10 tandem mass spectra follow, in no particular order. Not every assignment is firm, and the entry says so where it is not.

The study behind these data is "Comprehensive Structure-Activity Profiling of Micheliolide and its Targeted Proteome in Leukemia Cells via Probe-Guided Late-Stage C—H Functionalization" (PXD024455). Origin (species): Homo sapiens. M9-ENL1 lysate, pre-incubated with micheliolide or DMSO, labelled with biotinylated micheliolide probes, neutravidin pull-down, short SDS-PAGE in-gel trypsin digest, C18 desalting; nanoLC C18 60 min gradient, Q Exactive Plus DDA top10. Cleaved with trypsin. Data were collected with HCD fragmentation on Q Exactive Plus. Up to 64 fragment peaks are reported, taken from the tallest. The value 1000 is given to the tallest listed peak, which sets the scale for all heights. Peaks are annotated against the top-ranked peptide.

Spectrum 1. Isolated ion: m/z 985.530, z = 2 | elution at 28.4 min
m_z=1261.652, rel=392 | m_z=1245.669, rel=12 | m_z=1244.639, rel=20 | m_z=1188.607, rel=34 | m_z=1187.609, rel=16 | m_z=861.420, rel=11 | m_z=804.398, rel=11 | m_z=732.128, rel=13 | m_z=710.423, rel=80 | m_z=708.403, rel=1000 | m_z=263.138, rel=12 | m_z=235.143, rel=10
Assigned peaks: none
Plausible peptides: no reliable match
Observed mass: 1969.045 Da

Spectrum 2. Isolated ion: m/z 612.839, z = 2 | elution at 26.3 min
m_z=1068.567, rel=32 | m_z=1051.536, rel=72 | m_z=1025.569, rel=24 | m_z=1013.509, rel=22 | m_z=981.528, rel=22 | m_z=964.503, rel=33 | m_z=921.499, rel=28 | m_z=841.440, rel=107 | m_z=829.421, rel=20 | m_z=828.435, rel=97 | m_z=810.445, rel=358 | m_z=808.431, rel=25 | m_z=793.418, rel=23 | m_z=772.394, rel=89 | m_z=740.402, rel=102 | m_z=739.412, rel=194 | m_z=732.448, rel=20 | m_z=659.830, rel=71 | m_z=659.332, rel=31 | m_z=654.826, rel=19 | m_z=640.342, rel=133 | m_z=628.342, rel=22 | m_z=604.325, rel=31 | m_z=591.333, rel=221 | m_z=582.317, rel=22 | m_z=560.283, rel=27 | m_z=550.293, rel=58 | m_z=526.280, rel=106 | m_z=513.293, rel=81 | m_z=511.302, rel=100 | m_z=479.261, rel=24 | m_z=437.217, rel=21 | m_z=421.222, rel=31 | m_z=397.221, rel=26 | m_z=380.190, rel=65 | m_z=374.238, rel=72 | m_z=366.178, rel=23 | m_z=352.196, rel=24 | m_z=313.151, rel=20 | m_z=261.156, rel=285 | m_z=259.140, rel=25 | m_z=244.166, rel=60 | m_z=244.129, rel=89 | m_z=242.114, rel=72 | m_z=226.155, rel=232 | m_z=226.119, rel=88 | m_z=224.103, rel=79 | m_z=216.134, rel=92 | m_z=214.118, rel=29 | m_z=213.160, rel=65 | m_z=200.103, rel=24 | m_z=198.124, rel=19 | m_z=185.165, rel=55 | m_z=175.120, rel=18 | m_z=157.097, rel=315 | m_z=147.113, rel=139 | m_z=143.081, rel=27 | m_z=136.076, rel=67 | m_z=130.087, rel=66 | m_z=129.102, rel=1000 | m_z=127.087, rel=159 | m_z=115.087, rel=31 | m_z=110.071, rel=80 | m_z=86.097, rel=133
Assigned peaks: 147.113 [y(1)]; 261.156 [y(2)]; 374.238 [y(3)]; 511.302 [y(4)]; 640.342 [y(5)]; 739.412 [y(6)]; 810.445 [y(7)]; 981.528 [y(8)]; 1068.567 [y(9)]; 157.097 [b(2)]; 244.129 [b(3)]; 964.503 [b(9)]; 130.087 [y(1)-NH3]; 793.418 [y(7)-NH3]; 1051.536 [y(9)-NH3]; 526.280 [y(9)-NH3++]; 226.119 [b(3)-H2O]; 397.221 [b(4)-H2O]; 129.102 [a(2)]; 216.134 [a(3)]; 604.325 [precursor-NH3++]; 259.140 [int(SK[Carbamyl])]; 366.178 [int(VEH)]; 380.190 [int(EHI)]; 437.217 [int(AVEH)]; 479.261 [int(VEHI)]; 86.097 [imm(L/I)]; 110.071 [imm(H)]
Plausible peptides:
1) GVSK[Carbamyl]AVEHINK - 0.80
2) [Carbamyl]-GVSKAVEHINK - 0.10
Observed mass: 1223.663 Da

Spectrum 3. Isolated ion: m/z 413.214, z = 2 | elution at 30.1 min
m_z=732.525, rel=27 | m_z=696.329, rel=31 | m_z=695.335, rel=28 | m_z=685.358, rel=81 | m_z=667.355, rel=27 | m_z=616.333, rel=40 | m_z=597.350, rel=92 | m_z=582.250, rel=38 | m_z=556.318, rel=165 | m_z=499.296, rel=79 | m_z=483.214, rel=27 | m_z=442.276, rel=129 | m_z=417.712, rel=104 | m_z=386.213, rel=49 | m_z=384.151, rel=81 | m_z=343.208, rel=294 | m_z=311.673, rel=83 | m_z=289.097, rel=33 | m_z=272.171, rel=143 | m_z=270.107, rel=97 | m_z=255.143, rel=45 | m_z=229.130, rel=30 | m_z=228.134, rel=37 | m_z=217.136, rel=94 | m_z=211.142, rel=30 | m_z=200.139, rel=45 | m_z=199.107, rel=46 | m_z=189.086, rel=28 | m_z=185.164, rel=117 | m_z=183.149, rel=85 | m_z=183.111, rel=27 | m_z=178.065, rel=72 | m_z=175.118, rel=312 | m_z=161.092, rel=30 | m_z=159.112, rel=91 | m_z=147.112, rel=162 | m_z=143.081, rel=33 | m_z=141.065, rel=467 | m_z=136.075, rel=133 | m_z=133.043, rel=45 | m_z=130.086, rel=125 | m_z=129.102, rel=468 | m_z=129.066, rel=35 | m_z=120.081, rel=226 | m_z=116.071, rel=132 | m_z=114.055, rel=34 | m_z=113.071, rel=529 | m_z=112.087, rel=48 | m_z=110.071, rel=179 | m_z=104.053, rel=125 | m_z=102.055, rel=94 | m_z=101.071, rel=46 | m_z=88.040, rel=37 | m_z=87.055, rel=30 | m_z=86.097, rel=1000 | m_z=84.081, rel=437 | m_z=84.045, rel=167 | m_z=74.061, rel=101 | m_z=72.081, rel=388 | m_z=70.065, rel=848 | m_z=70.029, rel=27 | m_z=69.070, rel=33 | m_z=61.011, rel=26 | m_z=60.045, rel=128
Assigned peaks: 175.118 [y(1)]; 272.171 [y(2)]; 343.208 [y(3)]; 442.276 [y(4)]; 556.318 [y(5)]; 685.358 [y(6)]; 141.065 [b(1)]; 270.107 [b(2)]; 384.151 [b(3)]; 483.214 [b(4)]; 255.143 [y(2)-NH3]; 667.355 [y(6)-H2O]; 113.071 [a(1)]; 70.065 [imm(P)]; 72.081 [imm(V)]; 84.045 [imm(E-H2O)]; 87.055 [imm(N)]; 102.055 [imm(E)]; 112.087 [imm(R-NH3)]
Plausible peptides:
1) [Carbamyl]-PENVAPR - 0.90
Modifications: carbamylation on the N-terminus
Theoretical neutral mass: 824.4141 Da
Backbone bonds with an ion: 6 of 6
Observed mass: 824.413 Da

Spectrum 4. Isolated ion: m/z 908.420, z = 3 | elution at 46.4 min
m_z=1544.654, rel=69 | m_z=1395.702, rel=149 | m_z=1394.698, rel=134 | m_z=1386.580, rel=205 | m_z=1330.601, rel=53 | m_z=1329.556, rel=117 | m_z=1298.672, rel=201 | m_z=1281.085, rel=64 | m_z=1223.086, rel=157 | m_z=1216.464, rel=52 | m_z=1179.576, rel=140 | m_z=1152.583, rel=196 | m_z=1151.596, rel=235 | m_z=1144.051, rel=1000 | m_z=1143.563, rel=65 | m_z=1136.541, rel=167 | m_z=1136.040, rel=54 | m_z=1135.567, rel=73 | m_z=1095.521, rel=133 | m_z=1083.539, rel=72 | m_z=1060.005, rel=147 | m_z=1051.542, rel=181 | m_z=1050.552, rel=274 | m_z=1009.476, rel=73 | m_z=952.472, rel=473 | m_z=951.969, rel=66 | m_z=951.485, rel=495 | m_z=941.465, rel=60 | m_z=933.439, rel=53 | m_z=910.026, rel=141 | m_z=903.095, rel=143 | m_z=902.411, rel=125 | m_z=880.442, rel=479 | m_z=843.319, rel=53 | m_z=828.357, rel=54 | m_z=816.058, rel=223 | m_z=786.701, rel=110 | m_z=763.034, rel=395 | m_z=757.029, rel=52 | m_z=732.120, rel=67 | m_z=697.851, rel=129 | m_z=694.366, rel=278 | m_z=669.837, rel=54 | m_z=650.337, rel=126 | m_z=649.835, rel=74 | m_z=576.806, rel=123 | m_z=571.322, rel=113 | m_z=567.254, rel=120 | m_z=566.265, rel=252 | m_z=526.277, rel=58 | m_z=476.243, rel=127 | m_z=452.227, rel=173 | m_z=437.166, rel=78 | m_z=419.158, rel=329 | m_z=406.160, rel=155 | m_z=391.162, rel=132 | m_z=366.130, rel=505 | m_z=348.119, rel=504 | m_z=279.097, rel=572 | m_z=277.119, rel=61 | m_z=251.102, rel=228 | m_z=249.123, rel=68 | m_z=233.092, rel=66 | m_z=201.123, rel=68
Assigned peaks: 452.227 [y(3)]; 566.265 [y(4)]; 694.366 [y(5)]; 880.442 [y(6)]; 951.485 [y(7)]; 476.243 [y(7)++]; 1050.552 [y(8)]; 1151.596 [y(9)]; 1394.698 [y(11)]; 697.851 [y(11)++]; 1009.476 [y(18)++]; 1060.005 [y(19)++]; 1095.521 [y(20)++]; 1144.051 [y(21)++]; 1179.576 [y(22)++]; 1223.086 [y(23)++]; 279.097 [b(2)]; 366.130 [b(3)]; 437.166 [b(4)]; 843.319 [b(8)]; 1216.464 [b(13)]; 1329.556 [b(14)]; 1386.580 [b(15)]; 348.119 [b(3)-H2O]; 419.158 [b(4)-H2O]; 251.102 [a(2)]; 902.411 [precursor-H2O+++]; 201.123 [int(TV)]; 1395.702 [y(11) iso1]
Plausible peptides:
1) YDSAPATDGSGTALGWTVAWKNNYR with a sodium ion in place of a proton (+21.982 Da); the site is not settled - 0.90
Observed mass: 2722.238 Da

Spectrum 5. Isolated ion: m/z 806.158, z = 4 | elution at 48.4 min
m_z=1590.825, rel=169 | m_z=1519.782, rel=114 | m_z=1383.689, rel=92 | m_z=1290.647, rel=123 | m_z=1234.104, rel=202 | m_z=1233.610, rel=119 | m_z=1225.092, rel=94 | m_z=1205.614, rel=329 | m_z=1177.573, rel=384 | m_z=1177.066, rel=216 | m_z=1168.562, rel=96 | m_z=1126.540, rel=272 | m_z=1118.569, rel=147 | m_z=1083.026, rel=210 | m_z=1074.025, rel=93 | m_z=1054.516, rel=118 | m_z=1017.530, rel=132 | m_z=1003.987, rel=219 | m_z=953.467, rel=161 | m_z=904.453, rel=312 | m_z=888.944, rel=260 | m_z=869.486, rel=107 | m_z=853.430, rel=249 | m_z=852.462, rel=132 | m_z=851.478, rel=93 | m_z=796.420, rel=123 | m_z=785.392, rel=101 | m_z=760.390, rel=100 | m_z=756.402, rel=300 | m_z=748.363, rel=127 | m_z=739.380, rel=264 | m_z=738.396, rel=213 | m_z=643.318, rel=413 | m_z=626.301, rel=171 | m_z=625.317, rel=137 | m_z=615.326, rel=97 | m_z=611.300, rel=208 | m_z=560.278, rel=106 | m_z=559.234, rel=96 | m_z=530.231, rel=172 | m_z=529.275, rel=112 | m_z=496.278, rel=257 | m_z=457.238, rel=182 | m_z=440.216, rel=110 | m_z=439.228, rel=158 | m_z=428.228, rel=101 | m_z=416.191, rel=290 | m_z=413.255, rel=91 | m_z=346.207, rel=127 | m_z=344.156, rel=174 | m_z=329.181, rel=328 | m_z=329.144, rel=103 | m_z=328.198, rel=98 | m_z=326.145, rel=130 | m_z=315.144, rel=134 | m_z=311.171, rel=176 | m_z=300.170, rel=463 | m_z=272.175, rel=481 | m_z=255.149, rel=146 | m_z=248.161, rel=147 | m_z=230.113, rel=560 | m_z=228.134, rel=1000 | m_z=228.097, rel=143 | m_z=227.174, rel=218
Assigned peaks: 248.161 [y(2)]; 496.278 [y(4)]; 611.300 [y(5)]; 748.363 [y(6)]; 904.453 [y(8)]; 1017.530 [y(9)]; 1118.569 [y(10)]; 1205.614 [y(11)]; 1519.782 [y(13)]; 760.390 [y(13)++]; 1590.825 [y(14)]; 853.430 [y(15)++]; 888.944 [y(16)++]; 953.467 [y(17)++]; 1003.987 [y(18)++]; 1054.516 [y(19)++]; 1083.026 [y(20)++]; 1126.540 [y(21)++]; 1177.066 [y(22)++]; 1233.610 [y(23)++]; 228.134 [b(2)]; 329.181 [b(3)]; 457.238 [b(4)]; 643.318 [b(5)]; 756.402 [b(6)]; 869.486 [b(7)]; 1074.025 [y(20)-H2O++]; 1168.562 [y(22)-NH3++]; 1225.092 [y(23)-NH3++]; 311.171 [b(3)-H2O]; 439.228 [b(4)-H2O]; 440.216 [b(4)-NH3]; 626.301 [b(5)-NH3]; 738.396 [b(6)-H2O]; 739.380 [b(6)-NH3]; 851.478 [b(7)-H2O]; 852.462 [b(7)-NH3]; 615.326 [a(5)]; 227.174 [int(LL)]; 230.113 [int(TQ)]; 272.175 [int(WL-CO)]; 300.170 [int(WL)]; 315.144 [int(QW)]; 326.145 [int(NTQ-H2O)]; 344.156 [int(NTQ)]; 413.255 [int(WLL)]; 416.191 [int(TQW)]; 428.228 [int(QWL)]; 529.275 [int(TQWL)]; 530.231 [int(NTQW)]; 1177.573 [y(22)++ iso1]; 1234.104 [y(23)++ iso1]
Plausible peptides:
1) INTQWLLTSGTTEAN[Deamidated]AWKSTLVGHDTFTK - 0.95
Modifications: deamidation on N15
Theoretical neutral mass: 3220.6041 Da
Backbone bonds with an ion: 23 of 28
Observed mass: 3220.603 Da

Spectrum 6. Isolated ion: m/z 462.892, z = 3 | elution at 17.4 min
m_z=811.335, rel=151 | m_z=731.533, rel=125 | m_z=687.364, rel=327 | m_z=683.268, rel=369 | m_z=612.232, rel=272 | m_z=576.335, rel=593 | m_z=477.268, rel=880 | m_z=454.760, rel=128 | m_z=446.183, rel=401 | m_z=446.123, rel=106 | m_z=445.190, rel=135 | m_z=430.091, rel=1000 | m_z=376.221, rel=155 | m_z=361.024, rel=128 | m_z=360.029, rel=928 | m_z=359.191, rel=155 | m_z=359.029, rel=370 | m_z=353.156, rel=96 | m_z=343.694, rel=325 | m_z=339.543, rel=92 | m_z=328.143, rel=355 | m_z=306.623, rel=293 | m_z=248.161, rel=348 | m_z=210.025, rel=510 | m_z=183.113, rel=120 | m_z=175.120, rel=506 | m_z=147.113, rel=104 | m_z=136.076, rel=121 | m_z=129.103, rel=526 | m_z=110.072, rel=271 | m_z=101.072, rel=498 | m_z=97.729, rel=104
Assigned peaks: 147.113 [y(1)]; 248.161 [y(2)]; 376.221 [y(3)]; 477.268 [y(4)]; 576.335 [y(5)]; 353.156 [b(3)]; 612.232 [b(6)]; 306.623 [b(6)++]; 683.268 [b(7)]; 811.335 [b(8)]; 129.103 [y(1)-H2O]; 359.191 [y(3)-NH3]; 687.364 [y(6)-NH3]; 343.694 [y(6)-H2O++]; 101.072 [imm(Q)]; 110.072 [imm(H)]
Plausible peptides:
1) SQHSGN[Deamidated]AQVTQTK - 0.90
Modifications: deamidation on N6
Theoretical neutral mass: 1385.6535 Da
Backbone bonds with an ion: 8 of 12
Observed mass: 1385.654 Da

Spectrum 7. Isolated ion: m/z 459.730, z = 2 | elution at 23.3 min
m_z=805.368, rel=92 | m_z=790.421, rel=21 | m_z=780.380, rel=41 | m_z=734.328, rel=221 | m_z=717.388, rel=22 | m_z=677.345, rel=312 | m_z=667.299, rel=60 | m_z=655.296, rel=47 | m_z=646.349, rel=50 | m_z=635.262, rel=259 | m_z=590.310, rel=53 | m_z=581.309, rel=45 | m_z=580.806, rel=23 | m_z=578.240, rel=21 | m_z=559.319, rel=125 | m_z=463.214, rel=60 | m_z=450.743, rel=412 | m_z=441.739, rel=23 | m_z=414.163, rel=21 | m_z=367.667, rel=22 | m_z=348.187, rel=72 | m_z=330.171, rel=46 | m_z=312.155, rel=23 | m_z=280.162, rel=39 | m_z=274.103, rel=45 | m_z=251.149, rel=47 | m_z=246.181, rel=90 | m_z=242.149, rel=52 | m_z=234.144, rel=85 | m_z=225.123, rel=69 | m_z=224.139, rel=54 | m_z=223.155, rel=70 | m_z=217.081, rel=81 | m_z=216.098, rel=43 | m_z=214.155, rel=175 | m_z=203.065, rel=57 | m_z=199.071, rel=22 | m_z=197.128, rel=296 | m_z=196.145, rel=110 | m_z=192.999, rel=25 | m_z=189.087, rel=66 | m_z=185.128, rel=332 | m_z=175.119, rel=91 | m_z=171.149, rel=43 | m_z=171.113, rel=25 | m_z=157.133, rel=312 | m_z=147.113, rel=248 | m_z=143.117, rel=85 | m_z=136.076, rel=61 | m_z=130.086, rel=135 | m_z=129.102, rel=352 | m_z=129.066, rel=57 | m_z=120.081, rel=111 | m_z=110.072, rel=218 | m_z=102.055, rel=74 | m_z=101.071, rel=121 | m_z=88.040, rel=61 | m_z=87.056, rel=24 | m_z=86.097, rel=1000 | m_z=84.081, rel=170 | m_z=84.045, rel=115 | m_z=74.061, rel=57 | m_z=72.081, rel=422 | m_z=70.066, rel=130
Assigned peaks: 147.113 [y(1)]; 234.144 [y(2)]; 348.187 [y(3)]; 463.214 [y(4)]; 578.240 [y(5)]; 635.262 [y(6)]; 734.328 [y(7)]; 367.667 [y(7)++]; 805.368 [y(8)]; 185.128 [b(2)]; 129.102 [y(1)-H2O]; 130.086 [y(1)-NH3]; 667.299 [b(7)-H2O]; 157.133 [a(2)]; 143.117 [int(AV-CO)]; 171.113 [int(AV)]; 72.081 [imm(V)]; 84.081 [imm(K-NH3)]; 86.097 [imm(L/I)]; 87.056 [imm(N)]; 88.040 [imm(D)]
Plausible peptides:
1) LAVGDN[Deamidated]NSK - 0.95
Modifications: deamidation on N6
Theoretical neutral mass: 917.4454 Da
Backbone bonds with an ion: 8 of 8
Observed mass: 917.445 Da

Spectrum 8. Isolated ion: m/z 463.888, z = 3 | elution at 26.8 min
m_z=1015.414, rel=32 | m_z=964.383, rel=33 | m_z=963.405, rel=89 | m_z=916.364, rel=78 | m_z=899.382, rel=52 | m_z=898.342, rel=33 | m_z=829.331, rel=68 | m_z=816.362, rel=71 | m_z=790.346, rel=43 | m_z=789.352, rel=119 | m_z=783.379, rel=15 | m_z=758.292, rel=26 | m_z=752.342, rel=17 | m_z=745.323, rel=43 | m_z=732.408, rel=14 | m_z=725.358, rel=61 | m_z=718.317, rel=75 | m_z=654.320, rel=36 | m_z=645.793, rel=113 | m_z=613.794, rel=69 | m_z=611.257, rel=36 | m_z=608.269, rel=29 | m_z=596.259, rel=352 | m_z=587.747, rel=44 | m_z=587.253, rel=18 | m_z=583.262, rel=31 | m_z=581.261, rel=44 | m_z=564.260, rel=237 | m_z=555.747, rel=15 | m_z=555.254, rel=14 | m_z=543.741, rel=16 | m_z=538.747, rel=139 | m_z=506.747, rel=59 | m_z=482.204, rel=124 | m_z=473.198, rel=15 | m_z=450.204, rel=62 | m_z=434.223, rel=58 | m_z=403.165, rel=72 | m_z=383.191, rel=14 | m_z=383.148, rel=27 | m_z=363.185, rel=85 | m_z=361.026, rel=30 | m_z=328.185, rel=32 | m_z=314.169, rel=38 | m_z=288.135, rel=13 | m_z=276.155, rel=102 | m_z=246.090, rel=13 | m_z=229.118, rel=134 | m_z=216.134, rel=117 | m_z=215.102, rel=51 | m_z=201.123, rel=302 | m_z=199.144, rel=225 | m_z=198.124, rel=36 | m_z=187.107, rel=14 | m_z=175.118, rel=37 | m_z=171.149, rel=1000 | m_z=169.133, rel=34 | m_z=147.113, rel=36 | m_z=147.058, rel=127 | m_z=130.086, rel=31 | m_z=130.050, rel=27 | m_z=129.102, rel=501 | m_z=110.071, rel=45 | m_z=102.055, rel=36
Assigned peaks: none
Plausible peptides: none found
Observed mass: 1388.642 Da

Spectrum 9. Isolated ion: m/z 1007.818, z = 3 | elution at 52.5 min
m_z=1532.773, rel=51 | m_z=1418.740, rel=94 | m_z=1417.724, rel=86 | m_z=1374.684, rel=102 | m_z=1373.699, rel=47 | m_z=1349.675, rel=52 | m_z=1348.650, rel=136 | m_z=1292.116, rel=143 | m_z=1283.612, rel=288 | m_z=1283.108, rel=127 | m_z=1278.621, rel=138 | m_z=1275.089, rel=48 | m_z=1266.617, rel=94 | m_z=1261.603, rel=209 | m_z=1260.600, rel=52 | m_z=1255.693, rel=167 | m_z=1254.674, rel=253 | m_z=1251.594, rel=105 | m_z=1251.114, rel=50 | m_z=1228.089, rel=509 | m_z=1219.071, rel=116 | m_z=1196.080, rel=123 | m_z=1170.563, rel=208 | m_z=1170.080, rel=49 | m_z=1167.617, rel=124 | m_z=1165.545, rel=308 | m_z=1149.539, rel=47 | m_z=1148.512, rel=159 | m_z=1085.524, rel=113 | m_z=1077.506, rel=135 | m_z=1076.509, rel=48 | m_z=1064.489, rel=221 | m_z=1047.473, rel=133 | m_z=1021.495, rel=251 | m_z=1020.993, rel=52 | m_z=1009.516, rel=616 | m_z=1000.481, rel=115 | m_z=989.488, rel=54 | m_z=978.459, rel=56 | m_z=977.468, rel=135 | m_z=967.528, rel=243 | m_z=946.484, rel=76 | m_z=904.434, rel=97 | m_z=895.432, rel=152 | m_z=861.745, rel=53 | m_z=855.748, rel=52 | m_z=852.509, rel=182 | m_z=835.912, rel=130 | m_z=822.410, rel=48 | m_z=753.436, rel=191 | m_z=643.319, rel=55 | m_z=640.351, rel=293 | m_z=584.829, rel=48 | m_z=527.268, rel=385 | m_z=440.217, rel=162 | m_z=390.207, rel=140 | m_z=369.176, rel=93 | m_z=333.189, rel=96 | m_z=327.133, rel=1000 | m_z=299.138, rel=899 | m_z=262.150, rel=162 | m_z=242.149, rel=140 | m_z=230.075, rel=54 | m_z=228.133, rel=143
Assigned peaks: 262.150 [y(2)]; 390.207 [y(3)]; 527.268 [y(4)]; 640.351 [y(5)]; 753.436 [y(6)]; 852.509 [y(7)]; 967.528 [y(8)]; 1254.674 [y(11)]; 1417.724 [y(12)]; 1532.773 [y(13)]; 904.434 [y(15)++]; 1021.495 [y(17)++]; 1085.524 [y(18)++]; 1170.563 [y(20)++]; 327.133 [b(2)]; 440.217 [b(3)]; 822.410 [y(14)-NH3++]; 895.432 [y(15)-H2O++]; 989.488 [y(17)-CH4SO++]; 1076.509 [y(18)-H2O++]; 1219.071 [y(21)-NH3++]; 1283.108 [y(22)-NH3++]; 299.138 [a(2)]; 242.149 [int(IQ)]; 1283.612 [y(22)-NH3++ iso1]; 1418.740 [y(12) iso1]
Plausible peptides:
1) YYIQNGIQSFM[Oxidation]QN[Deamidated]YSSIDVLLHQSR - 0.80
2) YYIQN[Deamidated]GIQSFM[Oxidation]QNYSSIDVLLHQSR - 0.10
Observed mass: 3020.432 Da

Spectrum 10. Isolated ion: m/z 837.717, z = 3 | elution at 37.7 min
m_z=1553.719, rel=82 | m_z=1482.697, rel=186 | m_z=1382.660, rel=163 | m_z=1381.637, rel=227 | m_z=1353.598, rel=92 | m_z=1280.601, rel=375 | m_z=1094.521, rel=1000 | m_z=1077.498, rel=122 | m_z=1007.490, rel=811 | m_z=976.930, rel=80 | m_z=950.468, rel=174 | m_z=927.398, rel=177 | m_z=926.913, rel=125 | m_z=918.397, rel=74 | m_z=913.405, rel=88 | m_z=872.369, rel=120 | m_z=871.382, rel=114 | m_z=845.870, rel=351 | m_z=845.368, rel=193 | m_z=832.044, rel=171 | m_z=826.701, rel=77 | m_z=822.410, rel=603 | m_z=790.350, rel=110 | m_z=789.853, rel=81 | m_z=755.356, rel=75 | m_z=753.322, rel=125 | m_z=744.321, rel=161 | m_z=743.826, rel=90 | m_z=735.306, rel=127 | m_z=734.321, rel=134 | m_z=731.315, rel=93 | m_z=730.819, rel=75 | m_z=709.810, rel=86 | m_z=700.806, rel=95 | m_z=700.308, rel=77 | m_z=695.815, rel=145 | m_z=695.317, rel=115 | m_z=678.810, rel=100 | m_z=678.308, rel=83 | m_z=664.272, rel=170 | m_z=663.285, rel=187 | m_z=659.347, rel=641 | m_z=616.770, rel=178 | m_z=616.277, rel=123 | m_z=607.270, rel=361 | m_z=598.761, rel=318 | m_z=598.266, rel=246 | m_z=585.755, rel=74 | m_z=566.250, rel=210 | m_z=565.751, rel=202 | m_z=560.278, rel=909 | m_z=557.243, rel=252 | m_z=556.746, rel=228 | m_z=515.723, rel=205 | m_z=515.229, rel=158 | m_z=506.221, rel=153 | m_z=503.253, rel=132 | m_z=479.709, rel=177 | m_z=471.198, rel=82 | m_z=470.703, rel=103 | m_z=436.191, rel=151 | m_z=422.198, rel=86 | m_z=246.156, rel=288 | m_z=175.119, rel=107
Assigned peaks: 175.119 [y(1)]; 246.156 [y(2)]; 503.253 [y(5)]; 560.278 [y(6)]; 659.347 [y(7)]; 822.410 [y(8)]; 950.468 [y(9)]; 1007.490 [y(10)]; 1094.521 [y(11)]; 1280.601 [y(12)]; 1381.637 [y(13)]; 1482.697 [y(14)]; 663.285 [b(5)]; 734.321 [b(6)]; 871.382 [b(7)]; 436.191 [b(7)++]; 479.709 [b(8)++]; 515.229 [b(9)++]; 565.751 [b(10)++]; 616.277 [b(11)++]; 845.368 [b(15)++]; 1077.498 [y(11)-NH3]; 470.703 [b(8)-H2O++]; 471.198 [b(8)-NH3++]; 506.221 [b(9)-H2O++]; 556.746 [b(10)-H2O++]; 557.243 [b(10)-NH3++]; 607.270 [b(11)-H2O++]; 700.308 [b(12)-H2O++]; 700.806 [b(12)-NH3++]; 743.826 [b(13)-H2O++]; 744.321 [b(13)-NH3++]; 918.397 [b(16)-NH3++]; 832.044 [precursor-NH3+++]; 566.250 [b(10)++ iso1]; 845.870 [b(15)++ iso1]
Plausible peptides:
1) NNYRN[Deamidated]AHSATTWSGQYVGGAEAR - 0.50
2) NN[Deamidated]YRNAHSATTWSGQYVGGAEAR - 0.25
3) N[Deamidated]NYRNAHSATTWSGQYVGGAEAR - 0.15
Observed mass: 2510.129 Da